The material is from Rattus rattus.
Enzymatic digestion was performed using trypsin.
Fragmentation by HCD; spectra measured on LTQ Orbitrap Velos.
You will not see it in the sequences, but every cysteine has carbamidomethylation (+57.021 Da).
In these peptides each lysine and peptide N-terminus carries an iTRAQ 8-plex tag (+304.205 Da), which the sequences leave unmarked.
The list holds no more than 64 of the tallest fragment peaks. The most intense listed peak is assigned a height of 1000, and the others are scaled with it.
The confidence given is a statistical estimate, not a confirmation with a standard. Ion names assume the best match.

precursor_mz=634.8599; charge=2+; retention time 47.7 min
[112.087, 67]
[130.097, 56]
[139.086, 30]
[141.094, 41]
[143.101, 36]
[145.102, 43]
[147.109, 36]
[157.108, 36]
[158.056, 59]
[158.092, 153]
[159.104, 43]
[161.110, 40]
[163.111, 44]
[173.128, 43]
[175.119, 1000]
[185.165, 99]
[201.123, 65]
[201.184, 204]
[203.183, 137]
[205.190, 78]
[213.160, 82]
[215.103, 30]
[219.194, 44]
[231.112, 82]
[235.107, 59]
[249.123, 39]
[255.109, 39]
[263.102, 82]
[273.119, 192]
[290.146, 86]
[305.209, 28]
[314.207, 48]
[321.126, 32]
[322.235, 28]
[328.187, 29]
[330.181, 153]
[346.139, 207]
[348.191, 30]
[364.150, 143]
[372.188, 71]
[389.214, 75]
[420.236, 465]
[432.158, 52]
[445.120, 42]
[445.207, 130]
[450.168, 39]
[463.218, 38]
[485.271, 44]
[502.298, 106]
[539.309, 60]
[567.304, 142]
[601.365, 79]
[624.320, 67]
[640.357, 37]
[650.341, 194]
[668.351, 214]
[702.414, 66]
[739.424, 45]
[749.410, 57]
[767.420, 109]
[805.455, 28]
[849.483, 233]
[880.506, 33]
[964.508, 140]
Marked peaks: 175.119 y1, 290.146 y2, 389.214 y3, 502.298 y4, 601.365 y5, 702.414 y6, 849.483 y7, 420.236 b1, 567.304 b2, 668.351 b3, 767.420 b4, 880.506 b5, 157.108 y1-H2O, 158.092 y1-NH3, 273.119 y2-NH3, 372.188 y3-NH3, 485.271 y4-NH3, 650.341 b3-H2O, 749.410 b4-H2O, 539.309 a2, 640.357 a3, 739.424 a4, 173.128 internal-TV-CO, 185.165 internal-VL-CO, 201.123 internal-TV, 213.160 internal-VL, 215.103 internal-VD, 231.112 internal-FT-H2O, 249.123 internal-FT, 314.207 internal-TVL, 328.187 internal-LVD, 330.181 internal-FTV-H2O, 348.191 internal-FTV, 112.087 Imm-R-NH3, 305.209 cleaved tag
Ranked matches: {"DFTVLVDR": "almost certain, 99%"}
Mods: only the fixed ones | Chemical formula: C50[13C]7H93N14[15N]O17 | Theoretical neutral mass: 1267.7079 Da | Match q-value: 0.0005 | Protein match: Peroxisomal ATPase PEX1 (Pex1, D3ZZB2) | Residues: 783-790 | Precursor neutral mass: 1267.705 Da | Residues whose order the peaks leave open: none